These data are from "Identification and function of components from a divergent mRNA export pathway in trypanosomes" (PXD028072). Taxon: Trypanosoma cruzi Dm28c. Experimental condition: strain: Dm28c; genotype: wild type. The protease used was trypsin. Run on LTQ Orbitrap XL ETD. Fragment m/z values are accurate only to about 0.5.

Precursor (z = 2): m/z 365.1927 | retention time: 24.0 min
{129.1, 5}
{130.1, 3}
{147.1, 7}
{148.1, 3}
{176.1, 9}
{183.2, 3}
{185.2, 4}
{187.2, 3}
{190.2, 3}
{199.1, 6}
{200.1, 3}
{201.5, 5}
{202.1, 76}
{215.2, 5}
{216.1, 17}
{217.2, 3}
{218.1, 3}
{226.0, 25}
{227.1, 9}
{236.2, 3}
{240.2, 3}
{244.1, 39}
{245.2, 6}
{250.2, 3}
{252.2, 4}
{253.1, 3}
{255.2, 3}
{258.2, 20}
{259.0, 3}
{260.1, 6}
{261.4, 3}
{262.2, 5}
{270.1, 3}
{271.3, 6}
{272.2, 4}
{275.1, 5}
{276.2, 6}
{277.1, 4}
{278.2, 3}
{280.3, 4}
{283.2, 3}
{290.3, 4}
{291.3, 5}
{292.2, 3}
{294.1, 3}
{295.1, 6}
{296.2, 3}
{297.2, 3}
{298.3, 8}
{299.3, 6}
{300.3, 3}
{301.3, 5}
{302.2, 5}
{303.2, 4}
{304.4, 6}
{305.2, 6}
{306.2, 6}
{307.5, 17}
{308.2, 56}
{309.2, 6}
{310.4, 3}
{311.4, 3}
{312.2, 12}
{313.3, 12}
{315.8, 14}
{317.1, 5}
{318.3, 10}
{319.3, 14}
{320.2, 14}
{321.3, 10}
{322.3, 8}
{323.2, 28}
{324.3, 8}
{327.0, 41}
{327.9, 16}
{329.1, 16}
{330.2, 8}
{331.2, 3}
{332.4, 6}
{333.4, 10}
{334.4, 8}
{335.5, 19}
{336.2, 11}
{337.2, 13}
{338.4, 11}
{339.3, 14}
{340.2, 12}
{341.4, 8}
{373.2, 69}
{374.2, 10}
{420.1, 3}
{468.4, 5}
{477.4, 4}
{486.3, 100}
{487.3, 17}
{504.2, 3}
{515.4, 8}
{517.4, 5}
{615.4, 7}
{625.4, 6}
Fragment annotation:
y1 147.1
y2 244.1
y3 373.2
b3 258.2
b5 486.3
b2-H2O 183.2
b3-H2O 240.2
b4-H2O 339.3
y3 isotope 374.2
b5 isotope 487.3
Proposed sequence: AEGVEPK
Estimated probability: 0.40
Could also be: EGGLEPK, probability 0.20
Different peptides fit this precursor.
Observed mass: 728.371 Da